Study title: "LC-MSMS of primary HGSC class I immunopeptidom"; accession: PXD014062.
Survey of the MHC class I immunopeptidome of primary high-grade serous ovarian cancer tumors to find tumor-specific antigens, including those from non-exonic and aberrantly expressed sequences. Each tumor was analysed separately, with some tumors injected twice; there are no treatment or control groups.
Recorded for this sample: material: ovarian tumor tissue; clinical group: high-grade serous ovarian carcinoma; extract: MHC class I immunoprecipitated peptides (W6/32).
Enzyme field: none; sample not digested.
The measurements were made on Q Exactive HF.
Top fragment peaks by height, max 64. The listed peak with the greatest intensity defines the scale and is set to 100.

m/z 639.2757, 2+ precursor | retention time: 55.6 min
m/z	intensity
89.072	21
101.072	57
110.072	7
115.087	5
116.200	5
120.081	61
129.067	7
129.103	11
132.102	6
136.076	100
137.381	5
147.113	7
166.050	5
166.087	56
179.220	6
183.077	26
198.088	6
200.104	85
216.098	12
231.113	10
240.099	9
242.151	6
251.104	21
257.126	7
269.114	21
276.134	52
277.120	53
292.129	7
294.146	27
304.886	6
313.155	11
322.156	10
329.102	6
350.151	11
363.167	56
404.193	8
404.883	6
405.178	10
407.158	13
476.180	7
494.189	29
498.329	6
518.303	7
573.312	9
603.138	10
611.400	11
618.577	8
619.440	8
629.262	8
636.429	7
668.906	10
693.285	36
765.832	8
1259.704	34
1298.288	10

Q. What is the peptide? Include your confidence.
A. AQYSQDYQQF
Confidence in the match: almost certain
Alternative assignments: none in contention

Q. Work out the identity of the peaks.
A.
101.07 immonium Q
120.08 immonium F
136.08 immonium Y
166.09 y1
183.08 b2-NH3
198.09 internal SQ-H2O
200.10 b2
216.10 internal SQ
251.10 internal YS
257.13 internal QQ
276.13 y2-H2O
277.12 y2-NH3
292.13 internal QY
294.15 y2
363.17 b3
404.19 y3-H2O
405.18 y3-NH3
407.16 internal QDY
494.19 internal YSQD
693.29 b6

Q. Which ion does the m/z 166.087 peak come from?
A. The peak at m/z 166.087 is assigned to y1, which represents the last residue (F), charge 1+.

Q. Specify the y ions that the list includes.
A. y1 and y2.

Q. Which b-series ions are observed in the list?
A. b2, b3 and b6.

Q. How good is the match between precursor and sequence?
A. The calculated value is m/z 639.2753, and the resulting error is +0.6 ppm.